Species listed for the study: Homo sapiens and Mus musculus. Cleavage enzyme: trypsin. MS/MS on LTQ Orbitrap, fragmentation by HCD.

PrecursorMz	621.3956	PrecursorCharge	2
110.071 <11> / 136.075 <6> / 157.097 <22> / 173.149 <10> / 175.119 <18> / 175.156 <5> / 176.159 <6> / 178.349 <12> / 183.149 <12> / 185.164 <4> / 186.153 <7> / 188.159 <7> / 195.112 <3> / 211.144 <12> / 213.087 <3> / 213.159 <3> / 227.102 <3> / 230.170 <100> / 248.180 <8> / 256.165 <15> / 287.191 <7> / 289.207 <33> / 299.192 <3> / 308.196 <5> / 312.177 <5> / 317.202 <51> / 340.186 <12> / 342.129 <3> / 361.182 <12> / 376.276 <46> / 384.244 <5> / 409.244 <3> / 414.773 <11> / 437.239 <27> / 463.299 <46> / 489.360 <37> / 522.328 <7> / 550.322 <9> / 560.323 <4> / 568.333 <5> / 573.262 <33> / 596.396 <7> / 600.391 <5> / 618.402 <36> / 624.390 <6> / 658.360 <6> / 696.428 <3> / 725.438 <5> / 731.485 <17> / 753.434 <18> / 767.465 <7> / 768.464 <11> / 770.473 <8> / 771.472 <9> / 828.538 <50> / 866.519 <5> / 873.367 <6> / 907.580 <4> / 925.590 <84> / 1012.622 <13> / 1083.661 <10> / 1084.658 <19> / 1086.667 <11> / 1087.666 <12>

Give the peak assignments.
183.149 → internal-PL-CO
195.112 → internal-PP
211.144 → internal-PL
230.170 → whole tag
289.207 → a1
308.196 → internal-PPL
317.202 → b1
340.186 → internal-PLE
376.276 → y1
414.773 → y5^2+
437.239 → internal-PPLE
463.299 → y6^2+
489.360 → y2
550.322 → internal-PPLEI
596.396 → a4
600.391 → y3-H2O
618.402 → y3
624.390 → b4
725.438 → a5
731.485 → y4
753.434 → b5
828.538 → y5
866.519 → b6
907.580 → y6-H2O
925.590 → y6

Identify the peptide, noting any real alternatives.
{"[TMT6plex]-SPPLEIK[TMT6plex]": "confident"}

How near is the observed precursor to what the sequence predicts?
-2.4 ppm, based on a calculated m/z of 621.3971.

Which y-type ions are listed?
y1, y2, y3, y4, y5 and y6.

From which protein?
Sphingomyelin synthase-related protein 1 (SAMD8, Q96LT4, Homo sapiens), residues 54 to 60 (shared; other genes: 1).